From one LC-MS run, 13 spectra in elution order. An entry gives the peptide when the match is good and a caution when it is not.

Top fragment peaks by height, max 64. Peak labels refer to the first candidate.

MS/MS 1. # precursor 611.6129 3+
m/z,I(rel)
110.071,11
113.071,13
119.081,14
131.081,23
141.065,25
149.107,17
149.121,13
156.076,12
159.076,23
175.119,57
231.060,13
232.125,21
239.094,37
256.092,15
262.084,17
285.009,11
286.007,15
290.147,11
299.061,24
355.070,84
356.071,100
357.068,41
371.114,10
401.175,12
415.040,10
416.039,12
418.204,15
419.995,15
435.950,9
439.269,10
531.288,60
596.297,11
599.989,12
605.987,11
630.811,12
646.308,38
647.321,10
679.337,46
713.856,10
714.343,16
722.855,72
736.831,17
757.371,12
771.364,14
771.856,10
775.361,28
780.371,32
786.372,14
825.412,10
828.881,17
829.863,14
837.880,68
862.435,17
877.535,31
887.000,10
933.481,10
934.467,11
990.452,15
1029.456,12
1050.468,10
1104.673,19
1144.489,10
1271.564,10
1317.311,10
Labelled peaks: 175.12 y(1) | 290.15 y(2) | 418.20 y(3) | 531.29 y(4) | 646.31 y(5) | 775.36 y(6) | 990.45 y(8) | 630.81 y(10)++ | 679.34 y(11)++ | 722.86 y(12)++ | 780.37 y(13)++ | 837.88 y(14)++ | 159.08 b(2) | 829.86 b(15)++ | 401.18 y(3)-NH3 | 713.86 y(12)-H2O++ | 714.34 y(12)-NH3++ | 771.36 y(13)-H2O++ | 771.86 y(13)-NH3++ | 828.88 y(14)-H2O++ | 141.07 b(2)-H2O | 256.09 b(3)-H2O | 371.11 b(4)-H2O | 131.08 a(2) | 231.06 int. DD
Rank 1: GTDDSPK(me2)NSQEDLQDR
Probability: 0.85
Lower-ranked matches: other (0.15)

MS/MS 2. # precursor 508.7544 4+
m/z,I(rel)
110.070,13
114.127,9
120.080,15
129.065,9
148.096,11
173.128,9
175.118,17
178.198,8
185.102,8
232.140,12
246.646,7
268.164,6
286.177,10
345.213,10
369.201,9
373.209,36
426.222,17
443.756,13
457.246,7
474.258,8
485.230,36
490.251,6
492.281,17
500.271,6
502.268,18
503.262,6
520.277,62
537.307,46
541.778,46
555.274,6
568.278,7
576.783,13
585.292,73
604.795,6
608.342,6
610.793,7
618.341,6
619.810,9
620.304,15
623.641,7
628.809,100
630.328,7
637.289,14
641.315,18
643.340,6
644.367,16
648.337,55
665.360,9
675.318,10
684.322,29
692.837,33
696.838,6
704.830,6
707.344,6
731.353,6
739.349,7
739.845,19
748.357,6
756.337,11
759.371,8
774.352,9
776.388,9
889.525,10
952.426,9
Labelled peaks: 175.12 y(1) | 232.14 y(2) | 369.20 y(3) | 185.10 y(3)++ | 426.22 y(4) | 641.32 y(6) | 756.34 y(7) | 485.23 y(9)++ | 541.78 y(10)++ | 585.29 y(11)++ | 628.81 y(12)++ | 692.84 y(13)++ | 286.18 b(2) | 373.21 b(3) | 520.28 b(4) | 648.34 b(5) | 776.39 b(6) | 555.27 b(15)+++ | 952.43 y(9)-NH3 | 576.78 y(11)-NH3++ | 619.81 y(12)-H2O++ | 620.30 y(12)-NH3++ | 684.32 y(13)-NH3++ | 748.36 y(14)-NH3++ | 268.16 b(2)-H2O | 502.27 b(4)-H2O | 630.33 b(5)-H2O | 759.37 b(6)-NH3 | 731.35 b(13)-NH3++ | 345.21 a(3) | 492.28 a(4) | 110.07 imm H | 120.08 imm F
Rank 1: SK(but)SFQQSSLGRDSQGHGR
Probability: 0.60
Lower-ranked matches: other (0.40)

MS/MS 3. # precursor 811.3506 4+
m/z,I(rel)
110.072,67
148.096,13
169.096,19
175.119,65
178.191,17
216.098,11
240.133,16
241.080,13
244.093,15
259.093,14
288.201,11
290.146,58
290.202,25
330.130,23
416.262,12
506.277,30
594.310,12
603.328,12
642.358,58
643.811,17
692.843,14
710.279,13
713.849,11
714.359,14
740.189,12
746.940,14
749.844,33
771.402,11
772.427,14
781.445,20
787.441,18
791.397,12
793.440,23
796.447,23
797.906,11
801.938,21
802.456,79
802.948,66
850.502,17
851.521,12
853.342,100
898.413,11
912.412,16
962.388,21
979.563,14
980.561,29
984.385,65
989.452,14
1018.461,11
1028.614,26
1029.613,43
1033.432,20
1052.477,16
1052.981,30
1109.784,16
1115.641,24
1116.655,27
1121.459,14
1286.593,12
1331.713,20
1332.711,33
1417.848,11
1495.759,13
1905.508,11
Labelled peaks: 175.12 y(1) | 290.15 y(2) | 853.34 y(8) | 984.39 y(9) | 1121.46 y(10) | 710.28 y(14)++ | 244.09 b(2) | 962.39 b(7) | 1033.43 b(8) | 1286.59 b(10) | 643.81 b(10)++ | 749.84 b(12)++ | 912.41 b(17)++ | 989.45 b(19)++ | 1052.48 b(21)-H2O++ | 216.10 a(2) | 110.07 imm H | 1052.98 b(21)-H2O++ M+1
Rank 1: NEC(cam)NQC(cam)K(me2)APK(me2)PDGPGGGPGGSHMGGNYGDDR
Probability: 0.35
Lower-ranked matches: other (0.65)

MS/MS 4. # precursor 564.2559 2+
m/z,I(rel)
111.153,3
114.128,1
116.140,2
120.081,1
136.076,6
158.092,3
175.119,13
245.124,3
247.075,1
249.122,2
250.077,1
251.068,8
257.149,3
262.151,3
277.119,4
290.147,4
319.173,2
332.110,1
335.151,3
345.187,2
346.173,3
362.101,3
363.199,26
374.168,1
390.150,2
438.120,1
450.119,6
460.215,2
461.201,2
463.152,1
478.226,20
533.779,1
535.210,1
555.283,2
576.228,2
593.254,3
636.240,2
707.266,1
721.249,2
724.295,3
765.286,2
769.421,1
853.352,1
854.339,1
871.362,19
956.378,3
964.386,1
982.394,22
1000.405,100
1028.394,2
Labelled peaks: 175.12 y(1) | 262.15 y(2) | 363.20 y(3) | 478.23 y(4) | 593.25 y(5) | 724.30 y(6) | 871.36 y(7) | 1000.41 y(8) | 257.15 b(2) | 158.09 y(1)-NH3 | 245.12 y(2)-NH3 | 345.19 y(3)-H2O | 346.17 y(3)-NH3 | 460.22 y(4)-H2O | 461.20 y(4)-NH3 | 576.23 y(5)-NH3 | 707.27 y(6)-NH3 | 853.35 y(7)-H2O | 854.34 y(7)-NH3 | 982.39 y(8)-H2O | 247.08 int. MD | 249.12 int. EF-CO | 277.12 int. EF | 332.11 int. DDT | 362.10 int. MDD | 463.15 int. MDDT | 120.08 imm F
Rank 1: (me2)-VEFMDDTSR
Probability: 0.90

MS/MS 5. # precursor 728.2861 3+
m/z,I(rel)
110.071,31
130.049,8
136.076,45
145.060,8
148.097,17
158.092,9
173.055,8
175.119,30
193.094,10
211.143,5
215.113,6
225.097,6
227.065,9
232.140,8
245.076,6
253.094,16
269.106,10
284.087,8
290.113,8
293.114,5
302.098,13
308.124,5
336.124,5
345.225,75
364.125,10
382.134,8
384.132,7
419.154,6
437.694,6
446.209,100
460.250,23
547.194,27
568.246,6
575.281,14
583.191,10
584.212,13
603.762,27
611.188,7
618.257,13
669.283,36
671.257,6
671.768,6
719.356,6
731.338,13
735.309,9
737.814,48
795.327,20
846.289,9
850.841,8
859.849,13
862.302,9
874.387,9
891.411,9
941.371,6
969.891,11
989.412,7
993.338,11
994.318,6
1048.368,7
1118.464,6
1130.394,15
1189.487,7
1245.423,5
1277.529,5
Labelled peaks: 175.12 y(1) | 232.14 y(2) | 345.23 y(3) | 460.25 y(4) | 575.28 y(5) | 891.41 y(7) | 446.21 y(7)++ | 568.25 y(9)++ | 603.76 y(10)++ | 669.28 y(11)++ | 737.81 y(12)++ | 795.33 y(13)++ | 859.85 y(14)++ | 941.37 y(15)++ | 969.89 y(16)++ | 862.30 b(14)++ | 158.09 y(1)-NH3 | 215.11 y(2)-NH3 | 874.39 y(7)-NH3 | 437.69 y(7)-NH3++ | 989.41 y(8)-NH3 | 1118.46 y(9)-NH3 | 1189.49 y(10)-NH3 | 850.84 y(14)-H2O++ | 225.10 int. DH-CO | 227.07 int. ED-H2O | 245.08 int. ED | 253.09 int. DH | 269.11 int. HM | 293.11 int. YE | 364.13 int. EDH-H2O | 382.13 int. EDH | 384.13 int. DHM | 547.19 int. DC(cam)RD | 110.07 imm H | 136.08 imm Y
Rank 1: (carb)-SNGYEDHMAEDC(cam)RDDIGR
Probability: 0.90

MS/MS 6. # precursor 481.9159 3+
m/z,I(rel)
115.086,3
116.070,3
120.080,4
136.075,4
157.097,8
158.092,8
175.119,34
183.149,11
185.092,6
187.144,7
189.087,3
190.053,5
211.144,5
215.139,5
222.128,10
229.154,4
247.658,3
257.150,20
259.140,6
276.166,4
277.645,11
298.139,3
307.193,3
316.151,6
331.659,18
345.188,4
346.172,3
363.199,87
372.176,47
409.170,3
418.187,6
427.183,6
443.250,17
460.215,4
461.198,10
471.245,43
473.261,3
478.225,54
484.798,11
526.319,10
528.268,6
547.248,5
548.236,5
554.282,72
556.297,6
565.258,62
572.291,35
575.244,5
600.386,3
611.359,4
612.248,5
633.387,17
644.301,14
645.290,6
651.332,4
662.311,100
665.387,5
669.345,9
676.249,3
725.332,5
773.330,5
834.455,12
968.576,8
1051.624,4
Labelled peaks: 175.12 y(1) | 276.17 y(2) | 363.20 y(3) | 478.23 y(4) | 565.26 y(5) | 662.31 y(6) | 331.66 y(6)++ | 257.15 b(2) | 372.18 b(3) | 471.25 b(4) | 572.29 b(5) | 669.35 b(6) | 158.09 y(1)-NH3 | 259.14 y(2)-NH3 | 345.19 y(3)-H2O | 346.17 y(3)-NH3 | 460.22 y(4)-H2O | 461.20 y(4)-NH3 | 547.25 y(5)-H2O | 548.24 y(5)-NH3 | 644.30 y(6)-H2O | 645.29 y(6)-NH3 | 528.27 y(10)-NH3++ | 554.28 b(5)-H2O | 651.33 b(6)-H2O | 229.15 a(2) | 443.25 a(4) | 157.10 int. PS-CO | 183.15 int. PI-CO | 185.09 int. PS | 189.09 int. ST | 211.14 int. PI | 298.14 int. DVT-H2O | 316.15 int. DVT
Rank 1: IE(me)DVTPIPSDSTR
Probability: 0.85
Lower-ranked matches: other (0.15)

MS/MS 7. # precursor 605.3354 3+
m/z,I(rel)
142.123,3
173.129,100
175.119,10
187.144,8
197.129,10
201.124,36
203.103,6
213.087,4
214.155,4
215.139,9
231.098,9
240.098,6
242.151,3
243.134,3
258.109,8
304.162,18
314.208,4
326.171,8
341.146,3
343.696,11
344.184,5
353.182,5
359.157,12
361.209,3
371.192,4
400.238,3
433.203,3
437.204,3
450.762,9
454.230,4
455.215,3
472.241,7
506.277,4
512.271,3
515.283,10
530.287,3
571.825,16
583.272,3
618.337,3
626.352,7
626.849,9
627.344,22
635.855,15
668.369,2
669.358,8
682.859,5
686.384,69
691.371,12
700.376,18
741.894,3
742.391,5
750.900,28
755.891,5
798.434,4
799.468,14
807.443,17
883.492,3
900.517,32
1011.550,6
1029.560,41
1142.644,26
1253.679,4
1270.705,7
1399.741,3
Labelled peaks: 175.12 y(1) | 304.16 y(2) | 433.20 y(3) | 686.38 y(5) | 343.70 y(5)++ | 799.47 y(6) | 400.24 y(6)++ | 900.52 y(7) | 450.76 y(7)++ | 1029.56 y(8) | 515.28 y(8)++ | 1142.64 y(9) | 571.83 y(9)++ | 1270.71 y(10) | 635.86 y(10)++ | 1399.74 y(11) | 700.38 y(11)++ | 750.90 y(12)++ | 807.44 y(13)++ | 201.12 b(2) | 314.21 b(3) | 668.37 y(5)-H2O | 669.36 y(5)-NH3 | 883.49 y(7)-NH3 | 1011.55 y(8)-H2O | 506.28 y(8)-H2O++ | 1253.68 y(10)-NH3 | 626.85 y(10)-H2O++ | 627.34 y(10)-NH3++ | 691.37 y(11)-H2O++ | 741.89 y(12)-H2O++ | 742.39 y(12)-NH3++ | 798.43 y(13)-H2O++ | 173.13 a(2) | 187.14 int. LT-CO | 197.13 int. LT-H2O | 203.10 int. TE-CO | 213.09 int. TE-H2O | 214.16 int. QL-CO | 215.14 int. LT | 231.10 int. TE | 240.10 int. EQ-H2O | 242.15 int. QL | 243.13 int. LE | 258.11 int. EQ | 326.17 int. LTE-H2O | 341.15 int. TEQ-H2O | 344.18 int. LTE | 353.18 int. EQL-H2O | 359.16 int. TEQ | 371.19 int. EQL | 472.24 int. LTEQ | 512.27 int. PK(me2)EE
Rank 1: SILTEQLETIPK(me2)EER
Probability: 0.90

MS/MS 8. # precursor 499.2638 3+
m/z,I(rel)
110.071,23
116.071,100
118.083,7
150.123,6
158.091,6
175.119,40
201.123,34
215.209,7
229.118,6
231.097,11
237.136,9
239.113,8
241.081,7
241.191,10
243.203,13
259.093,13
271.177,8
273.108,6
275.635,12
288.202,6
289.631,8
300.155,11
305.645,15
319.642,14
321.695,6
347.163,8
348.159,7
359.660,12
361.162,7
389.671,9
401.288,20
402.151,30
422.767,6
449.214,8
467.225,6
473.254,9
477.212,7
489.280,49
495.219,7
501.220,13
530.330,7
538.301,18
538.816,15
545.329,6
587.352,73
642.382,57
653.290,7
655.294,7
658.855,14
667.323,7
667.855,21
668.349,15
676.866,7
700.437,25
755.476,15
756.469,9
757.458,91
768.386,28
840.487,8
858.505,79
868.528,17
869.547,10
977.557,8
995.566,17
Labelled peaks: 175.12 y(1) | 288.20 y(2) | 401.29 y(3) | 530.33 y(4) | 587.35 y(5) | 700.44 y(6) | 757.46 y(7) | 858.51 y(8) | 995.57 y(9) | 676.87 y(12)++ | 273.11 b(2) | 402.15 b(3) | 501.22 b(4) | 319.64 b(5)++ | 158.09 y(1)-NH3 | 271.18 y(2)-NH3 | 840.49 y(8)-H2O | 977.56 y(9)-H2O | 489.28 y(9)-H2O++ | 538.82 y(10)-H2O++ | 667.86 y(12)-H2O++ | 668.35 y(12)-NH3++ | 361.16 b(6)-H2O++ | 389.67 b(7)-H2O++ | 116.07 a(1) | 201.12 int. EV-CO | 229.12 int. EV | 231.10 int. EE-CO | 237.14 int. VH | 239.11 int. HT | 241.08 int. EE-H2O | 259.09 int. EE | 300.16 int. LGE | 467.23 int. EVHT | 495.22 int. EEVH | 110.07 imm H
Rank 1: (me2)-DEEVHTGLGELLR
Probability: 0.90

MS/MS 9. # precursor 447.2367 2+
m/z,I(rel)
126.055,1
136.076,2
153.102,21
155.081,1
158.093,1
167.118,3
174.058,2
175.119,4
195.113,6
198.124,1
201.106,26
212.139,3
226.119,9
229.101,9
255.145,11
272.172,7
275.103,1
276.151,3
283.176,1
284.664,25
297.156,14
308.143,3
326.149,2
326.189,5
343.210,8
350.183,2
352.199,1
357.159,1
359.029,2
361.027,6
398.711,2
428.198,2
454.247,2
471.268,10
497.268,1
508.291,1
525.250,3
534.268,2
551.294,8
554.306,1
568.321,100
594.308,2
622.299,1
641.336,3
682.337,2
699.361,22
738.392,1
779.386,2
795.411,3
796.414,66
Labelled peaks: 175.12 y(1) | 272.17 y(2) | 343.21 y(3) | 471.27 y(4) | 568.32 y(5) | 284.66 y(5)++ | 699.36 y(6) | 350.18 y(6)++ | 796.41 y(7) | 398.71 y(7)++ | 195.11 b(2) | 622.30 b(6) | 158.09 y(1)-NH3 | 255.15 y(2)-NH3 | 551.29 y(5)-NH3 | 276.15 y(5)-NH3++ | 682.34 y(6)-NH3 | 779.39 y(7)-NH3 | 308.14 b(3)-H2O | 167.12 a(2) | 594.31 a(6) | 198.12 int. PQ-CO | 201.11 int. PM-CO | 226.12 int. PQ | 229.10 int. PM | 297.16 int. PQA | 357.16 int. MPQ | 428.20 int. MPQA | 525.25 int. PMPQA
Rank 1: PPMPQAPR
Probability: 0.99

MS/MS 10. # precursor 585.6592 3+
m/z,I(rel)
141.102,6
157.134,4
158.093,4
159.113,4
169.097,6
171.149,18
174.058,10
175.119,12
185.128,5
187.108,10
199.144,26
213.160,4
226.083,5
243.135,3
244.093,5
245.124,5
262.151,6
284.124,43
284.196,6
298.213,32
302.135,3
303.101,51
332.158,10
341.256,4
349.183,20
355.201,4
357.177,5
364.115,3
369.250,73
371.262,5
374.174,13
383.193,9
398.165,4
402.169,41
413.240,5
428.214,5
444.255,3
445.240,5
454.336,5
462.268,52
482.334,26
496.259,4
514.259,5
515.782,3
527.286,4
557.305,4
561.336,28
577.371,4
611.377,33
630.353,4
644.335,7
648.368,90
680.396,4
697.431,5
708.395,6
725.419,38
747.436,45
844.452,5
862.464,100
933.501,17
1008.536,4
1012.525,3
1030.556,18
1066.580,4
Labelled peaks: -
Rank 1: none found

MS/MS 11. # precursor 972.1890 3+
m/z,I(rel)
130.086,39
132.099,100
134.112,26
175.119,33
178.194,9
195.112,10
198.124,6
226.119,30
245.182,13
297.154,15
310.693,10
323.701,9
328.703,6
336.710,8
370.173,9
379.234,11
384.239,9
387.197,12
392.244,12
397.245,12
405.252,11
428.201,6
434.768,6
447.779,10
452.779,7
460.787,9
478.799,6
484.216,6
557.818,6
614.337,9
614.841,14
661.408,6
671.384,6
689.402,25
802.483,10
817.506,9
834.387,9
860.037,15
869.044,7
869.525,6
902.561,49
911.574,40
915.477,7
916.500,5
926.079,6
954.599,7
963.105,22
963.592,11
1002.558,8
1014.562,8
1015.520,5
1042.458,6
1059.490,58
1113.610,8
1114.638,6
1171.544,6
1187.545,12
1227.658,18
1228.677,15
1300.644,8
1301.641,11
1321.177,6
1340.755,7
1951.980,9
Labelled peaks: 175.12 y(1) | 387.20 y(3) | 834.39 y(7) | 1059.49 y(9) | 1187.55 y(10) | 1300.64 y(11) | 1951.98 y(17) | 963.59 b(8) | 370.17 y(3)-NH3 | 484.22 y(4)-NH3 | 1042.46 y(9)-NH3 | 134.11 a(1) | 297.15 int. PQA | 1301.64 y(11) M+1
Rank 1: (me2+4)-EIPQAMTK(me2+4)PEVVNILQPQTTMNPDR
Probability: 0.40
Lower-ranked matches: other (0.60)

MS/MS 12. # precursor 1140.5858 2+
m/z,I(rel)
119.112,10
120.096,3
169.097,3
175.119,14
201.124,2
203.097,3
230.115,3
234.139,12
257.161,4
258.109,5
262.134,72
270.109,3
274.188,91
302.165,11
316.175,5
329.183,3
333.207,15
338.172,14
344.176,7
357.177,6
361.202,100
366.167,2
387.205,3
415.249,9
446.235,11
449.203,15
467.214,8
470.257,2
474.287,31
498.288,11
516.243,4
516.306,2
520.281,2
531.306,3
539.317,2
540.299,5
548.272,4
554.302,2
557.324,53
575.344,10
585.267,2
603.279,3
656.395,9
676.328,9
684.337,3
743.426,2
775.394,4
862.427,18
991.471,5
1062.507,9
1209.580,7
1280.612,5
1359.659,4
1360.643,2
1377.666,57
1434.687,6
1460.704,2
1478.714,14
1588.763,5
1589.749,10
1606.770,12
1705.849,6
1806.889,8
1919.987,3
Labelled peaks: 175.12 y(1) | 274.19 y(2) | 446.24 y(4) | 676.33 y(6) | 775.39 y(7) | 862.43 y(8) | 991.47 y(9) | 1062.51 y(10) | 1209.58 y(11) | 1280.61 y(12) | 1377.67 y(13) | 1478.71 y(14) | 1606.77 y(15) | 1705.85 y(16) | 1806.89 y(17) | 1919.99 y(18) | 262.13 b(2) | 361.20 b(3) | 474.29 b(4) | 257.16 y(2)-NH3 | 1359.66 y(13)-H2O | 1360.64 y(13)-NH3 | 1460.70 y(14)-H2O | 1588.76 y(15)-H2O | 1589.75 y(15)-NH3 | 344.18 b(3)-NH3 | 557.32 b(5)-H2O | 656.40 b(6)-H2O | 119.11 a(1) | 234.14 a(2) | 333.21 a(3) | 169.10 int. PA | 201.12 int. TV | 230.12 int. QT | 329.18 int. TVQ | 387.21 int. PAFA | 516.24 int. PAFAE | 603.28 int. PAFAES
Rank 1: (me2+4)-NDVITVQTPAFAESVTEGDVR
Probability: 0.90

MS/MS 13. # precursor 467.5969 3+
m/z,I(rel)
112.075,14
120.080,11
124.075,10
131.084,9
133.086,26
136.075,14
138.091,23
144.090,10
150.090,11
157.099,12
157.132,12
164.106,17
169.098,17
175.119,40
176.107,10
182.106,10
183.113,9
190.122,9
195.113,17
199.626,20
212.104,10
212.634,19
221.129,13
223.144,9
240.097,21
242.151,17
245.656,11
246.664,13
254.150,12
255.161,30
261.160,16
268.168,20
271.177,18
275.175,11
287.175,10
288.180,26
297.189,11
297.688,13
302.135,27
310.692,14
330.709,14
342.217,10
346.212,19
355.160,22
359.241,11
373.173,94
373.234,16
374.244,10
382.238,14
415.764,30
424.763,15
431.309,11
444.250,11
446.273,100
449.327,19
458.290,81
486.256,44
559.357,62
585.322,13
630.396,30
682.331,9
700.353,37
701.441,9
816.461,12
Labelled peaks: 175.12 y(1) | 359.24 y(3) | 446.27 y(4) | 559.36 y(5) | 630.40 y(6) | 816.46 y(8) | 302.14 b(3) | 373.17 b(4) | 486.26 b(5) | 585.32 b(6) | 700.35 b(7) | 271.18 y(2)-NH3 | 342.22 y(3)-NH3 | 355.16 b(4)-H2O | 131.08 a(2)
Rank 1: TGE(me)AIVDAALSALR
Probability: 0.85
Lower-ranked matches: other (0.15)

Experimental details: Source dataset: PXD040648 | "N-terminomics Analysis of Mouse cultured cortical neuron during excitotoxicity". The analysed material came from Mus musculus. The study asks which neuronal proteins are proteolytically processed during glutamate-induced excitotoxicity, using N-terminomics (TAILS) on cultured mouse cortical neurons. Untreated neurons and neurons treated with 100 µM glutamate, with or without 20 µM calpeptin, for 30 or 240 min were differentially dimethyl-labelled and combined 1:1, in three biological replicates. These runs appear to be fractions of a calpeptin plus glutamate, 240 min, replicate 3 mix. Protease used: trypsin. Spectra were recorded on LTQ Orbitrap using HCD fragmentation.